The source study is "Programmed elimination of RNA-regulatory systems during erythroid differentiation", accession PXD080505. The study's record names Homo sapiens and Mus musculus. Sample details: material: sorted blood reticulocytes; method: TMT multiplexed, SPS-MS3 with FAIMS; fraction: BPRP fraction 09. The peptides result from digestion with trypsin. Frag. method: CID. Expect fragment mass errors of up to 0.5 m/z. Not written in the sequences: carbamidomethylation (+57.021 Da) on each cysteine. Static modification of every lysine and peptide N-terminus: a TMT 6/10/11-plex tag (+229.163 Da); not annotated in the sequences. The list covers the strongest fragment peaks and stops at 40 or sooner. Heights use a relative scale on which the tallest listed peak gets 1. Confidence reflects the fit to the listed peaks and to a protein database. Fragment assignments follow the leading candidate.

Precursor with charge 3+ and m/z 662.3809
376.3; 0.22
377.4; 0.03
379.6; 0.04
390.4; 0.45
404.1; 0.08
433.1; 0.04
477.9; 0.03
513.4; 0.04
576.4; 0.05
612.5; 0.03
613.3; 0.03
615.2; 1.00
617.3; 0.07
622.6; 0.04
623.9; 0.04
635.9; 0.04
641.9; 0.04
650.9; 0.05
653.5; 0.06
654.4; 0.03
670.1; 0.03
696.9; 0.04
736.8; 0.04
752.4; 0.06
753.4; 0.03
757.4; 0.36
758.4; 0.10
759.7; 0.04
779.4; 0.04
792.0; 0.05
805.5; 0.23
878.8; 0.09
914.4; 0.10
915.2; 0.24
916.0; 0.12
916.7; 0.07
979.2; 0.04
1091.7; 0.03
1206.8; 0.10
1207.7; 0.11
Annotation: 376.3 y1+ | 513.4 y2+ | 757.4 y4+ | 617.3 y8++ | 653.5 b3+ | 752.4 b4+ | 1091.7 b7+ | 615.2 b8++ | 377.4 y1+ M+1 | 753.4 b4+ M+1 | 758.4 y4+ M+1
Suggested sequence: FFEVILIDPFHK with a sodium ion in place of a proton (+21.982 Da) (unlocalised) (good, 90%)
Species: Homo sapiens